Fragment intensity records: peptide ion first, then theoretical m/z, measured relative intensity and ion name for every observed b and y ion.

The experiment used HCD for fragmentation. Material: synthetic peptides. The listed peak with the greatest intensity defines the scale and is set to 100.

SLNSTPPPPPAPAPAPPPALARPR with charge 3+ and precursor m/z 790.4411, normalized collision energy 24
    [201.123,3] b2
    [315.166,5] b3
    [402.198,2] b4
    [487.798,3] y9^2
    [503.246,4] b5
    [788.460,1] y16^2
    [836.986,8] y17^2
    [885.512,13] y18^2
    [934.039,100] y19^2
    [984.562,5] y20^2
    [1028.078,3] y21^2
    [1085.100,1] y22^2

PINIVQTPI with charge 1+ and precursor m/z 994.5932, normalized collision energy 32
    [211.144,12] b2
    [229.155,18] y2
    [325.187,100] b3
    [330.202,5] y3
    [438.271,76] b4
    [537.340,30] b5
    [665.398,16] b6
    [766.446,15] b7

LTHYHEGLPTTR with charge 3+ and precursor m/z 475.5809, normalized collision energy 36
    [175.119,15] y1
    [215.139,5] b2
    [237.637,26] y4^2
    [276.167,8] y2
    [326.664,5] b5^2
    [352.198,9] b3
    [377.214,27] y3
    [391.185,5] b6^2
    [419.696,9] b7^2
    [455.741,9] y8^2
    [474.267,100] y4
    [515.261,4] b4
    [537.272,3] y9^2
    [587.351,5] y5
    [605.802,3] y10^2
    [644.373,29] y6
    [656.326,2] y11^2
    [773.415,18] y7
    [781.363,1] b6
    [838.384,6] b7
    [910.474,18] y8
    [1073.537,8] y9